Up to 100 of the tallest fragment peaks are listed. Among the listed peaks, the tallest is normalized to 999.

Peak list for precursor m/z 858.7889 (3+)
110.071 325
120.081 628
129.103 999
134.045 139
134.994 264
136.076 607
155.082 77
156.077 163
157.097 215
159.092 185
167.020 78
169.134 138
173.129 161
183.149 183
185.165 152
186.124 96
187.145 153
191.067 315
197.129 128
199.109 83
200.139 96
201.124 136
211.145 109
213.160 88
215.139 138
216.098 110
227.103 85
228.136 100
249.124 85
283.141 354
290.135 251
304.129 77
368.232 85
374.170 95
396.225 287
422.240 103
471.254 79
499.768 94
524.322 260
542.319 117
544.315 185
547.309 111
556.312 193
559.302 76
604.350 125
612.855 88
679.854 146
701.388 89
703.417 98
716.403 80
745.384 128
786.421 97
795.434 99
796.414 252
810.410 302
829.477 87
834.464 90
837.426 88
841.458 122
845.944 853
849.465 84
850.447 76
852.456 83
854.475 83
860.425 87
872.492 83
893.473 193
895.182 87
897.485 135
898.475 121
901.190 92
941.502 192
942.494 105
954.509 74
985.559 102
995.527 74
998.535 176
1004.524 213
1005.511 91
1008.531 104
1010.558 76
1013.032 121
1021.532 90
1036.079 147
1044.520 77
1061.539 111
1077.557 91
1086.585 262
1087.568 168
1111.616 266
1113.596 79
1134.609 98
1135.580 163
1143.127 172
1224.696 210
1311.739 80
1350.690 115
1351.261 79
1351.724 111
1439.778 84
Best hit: PGQLKPFETLLSQNQGGKTFIVGD
Probability correct: 99%
Other contenders: nothing close
Error: -1.6 ppm | Protein match: Glutathione S-transferase P (GSTP1, P09211) | Species: Homo sapiens | Neutral mass: 2573.345 Da | Residues the ladder does not order: P1-G2, P6-E8, K18-T19
Peaks accounted for: 120.081: imm F; 283.141: b3+; 191.067: y2+; 396.225: b4+; 1111.616: b10+; 1086.585: b20++; 524.322: b5+; 290.135: y3+; 1224.696: b11+; 556.312: b10++; 893.473: y9+; 998.535: b9+; 1143.127: b21++; 1135.580: y11+; 134.045: y1+; 897.485: b8+; 604.350: b6-NH3+; 841.458: b15++; 898.475: b17++; 1013.032: b19++; 547.309: b10-H2O++; 1134.609: b21-NH3++; 374.170: PFE internal; 499.768: b9++; 1077.557: b20-H2O++; 1021.532: y10+; 701.388: PFETLL internal; 612.855: b11++; 368.232: a4+; 1439.778: b13+; 1311.739: b12+; 155.082: b2+

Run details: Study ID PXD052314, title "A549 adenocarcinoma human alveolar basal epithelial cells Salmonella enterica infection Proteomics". The study covers Escherichia coli and Homo sapiens. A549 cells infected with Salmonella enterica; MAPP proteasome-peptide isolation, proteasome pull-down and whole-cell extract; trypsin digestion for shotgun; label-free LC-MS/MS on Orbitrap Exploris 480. Experimental condition: strain: A549; material: cells. No digest: the peptides were measured without adding a protease. Mass spectrometer Orbitrap Exploris 480, fragmentation HCD.